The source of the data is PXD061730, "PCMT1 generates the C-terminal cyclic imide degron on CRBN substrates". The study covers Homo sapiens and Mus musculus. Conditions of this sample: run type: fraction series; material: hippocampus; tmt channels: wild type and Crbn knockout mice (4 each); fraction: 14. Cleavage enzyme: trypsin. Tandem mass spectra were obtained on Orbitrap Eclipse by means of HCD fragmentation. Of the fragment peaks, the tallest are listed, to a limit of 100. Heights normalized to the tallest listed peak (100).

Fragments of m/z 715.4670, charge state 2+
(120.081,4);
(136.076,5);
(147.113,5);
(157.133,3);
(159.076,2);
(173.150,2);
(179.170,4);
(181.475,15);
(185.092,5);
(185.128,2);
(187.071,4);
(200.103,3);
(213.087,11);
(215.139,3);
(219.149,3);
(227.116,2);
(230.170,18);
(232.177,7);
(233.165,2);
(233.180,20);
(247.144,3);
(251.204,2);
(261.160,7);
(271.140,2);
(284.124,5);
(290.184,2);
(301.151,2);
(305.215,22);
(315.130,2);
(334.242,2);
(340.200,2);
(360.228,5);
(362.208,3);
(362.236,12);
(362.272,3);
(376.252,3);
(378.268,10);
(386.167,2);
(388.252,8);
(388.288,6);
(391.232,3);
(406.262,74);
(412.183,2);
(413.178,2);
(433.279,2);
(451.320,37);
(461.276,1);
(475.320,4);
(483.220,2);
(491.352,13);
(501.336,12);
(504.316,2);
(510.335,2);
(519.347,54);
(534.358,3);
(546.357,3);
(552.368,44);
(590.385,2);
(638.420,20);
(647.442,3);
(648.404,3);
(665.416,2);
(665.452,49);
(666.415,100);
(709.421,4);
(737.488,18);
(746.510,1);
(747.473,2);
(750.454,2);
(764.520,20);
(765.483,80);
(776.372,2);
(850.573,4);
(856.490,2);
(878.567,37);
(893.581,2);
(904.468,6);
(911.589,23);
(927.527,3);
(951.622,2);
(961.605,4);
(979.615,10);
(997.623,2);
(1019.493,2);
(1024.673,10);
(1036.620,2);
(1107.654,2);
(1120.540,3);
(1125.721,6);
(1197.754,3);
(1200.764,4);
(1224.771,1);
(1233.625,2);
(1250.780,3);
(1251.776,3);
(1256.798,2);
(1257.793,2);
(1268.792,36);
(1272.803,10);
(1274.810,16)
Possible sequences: {"(+304.21)-TIFVLTK(+304.21)": "99%"}
PTMs: a TMTpro tag on the N-terminus and a TMTpro tag on K7
Monoisotopic mass: 1428.9201 Da
Precursor mass error: -0.5 ppm
Share of listed intensity explained: 69%
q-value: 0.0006
Order not shown by the fragments: none
Peak identities: 451.320 -> y1; 552.368 -> y2; 665.452 -> y3; 764.520 -> y4; 911.589 -> y5; 1024.673 -> y6; 406.262 -> b1; 519.347 -> b2; 666.415 -> b3; 765.483 -> b4; 878.567 -> b5; 979.615 -> b6; 534.358 -> y2-H2O; 647.442 -> y3-H2O; 746.510 -> y4-H2O; 893.581 -> y5-H2O; 501.336 -> b2-H2O; 648.404 -> b3-H2O; 747.473 -> b4-H2O; 961.605 -> b6-H2O; 378.268 -> a1; 491.352 -> a2; 638.420 -> a3; 737.488 -> a4; 850.573 -> a5; 951.622 -> a6; 215.139 -> internal LT; 219.149 -> internal FV-CO; 233.165 -> internal IF-CO; 247.144 -> internal FV; 261.160 -> internal IF; 360.228 -> internal IFV; 461.276 -> internal FVLT; 120.081 -> immonium F; 305.215 -> intact tag